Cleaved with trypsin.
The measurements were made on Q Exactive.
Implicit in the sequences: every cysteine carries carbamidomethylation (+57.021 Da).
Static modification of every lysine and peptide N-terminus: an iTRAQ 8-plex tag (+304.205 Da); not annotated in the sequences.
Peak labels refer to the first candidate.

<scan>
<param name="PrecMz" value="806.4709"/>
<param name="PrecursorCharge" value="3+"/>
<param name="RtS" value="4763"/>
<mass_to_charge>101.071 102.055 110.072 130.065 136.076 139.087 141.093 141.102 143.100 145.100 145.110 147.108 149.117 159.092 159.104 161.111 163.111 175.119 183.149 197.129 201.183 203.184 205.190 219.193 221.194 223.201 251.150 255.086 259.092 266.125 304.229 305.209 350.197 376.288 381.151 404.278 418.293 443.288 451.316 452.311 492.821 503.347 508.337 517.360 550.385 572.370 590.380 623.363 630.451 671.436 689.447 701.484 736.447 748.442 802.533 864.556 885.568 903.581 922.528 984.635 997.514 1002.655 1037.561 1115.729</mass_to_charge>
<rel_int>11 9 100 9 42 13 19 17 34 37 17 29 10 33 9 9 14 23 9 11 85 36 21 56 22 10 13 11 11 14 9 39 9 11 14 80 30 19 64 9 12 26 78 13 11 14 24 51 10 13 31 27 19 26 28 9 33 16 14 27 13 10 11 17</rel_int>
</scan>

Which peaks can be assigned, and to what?
y1+ +K = 451.316, y2+ +G = 508.337, y3+ +N(+0.98) = 623.363, y4+ +L = 736.447, y5+ +W = 922.528, y6+ +D = 1037.561, b1+ +V = 404.278, b2+ +V = 503.347, b3+ +S = 590.380, b4+ +V = 689.447, b5+ +L = 802.533, b6+ +T = 903.581, b7+ +V = 1002.655, b8+ +L = 1115.729, b11++ +HQD = 748.442, b3-H2O+ = 572.370, b4-H2O+ = 671.436, b6-H2O+ = 885.568, b7-H2O+ = 984.635, a1+ = 376.288, internal LH = 251.150, internal HQ = 266.125, internal HQD = 381.151, imm(Q) = 101.071, imm(H) = 110.072, imm(W) = 159.092, tag ion = 305.209

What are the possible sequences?
1. VVSVLTVLHQDWLN(+0.98)GK (prob. 99%)

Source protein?
Immunoglobulin gamma-1 heavy chain (P0DOX5), residues 304 to 319; number of other genes with the same peptide: 3.

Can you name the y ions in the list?
y1, y2, y3, y4, y5 and y6.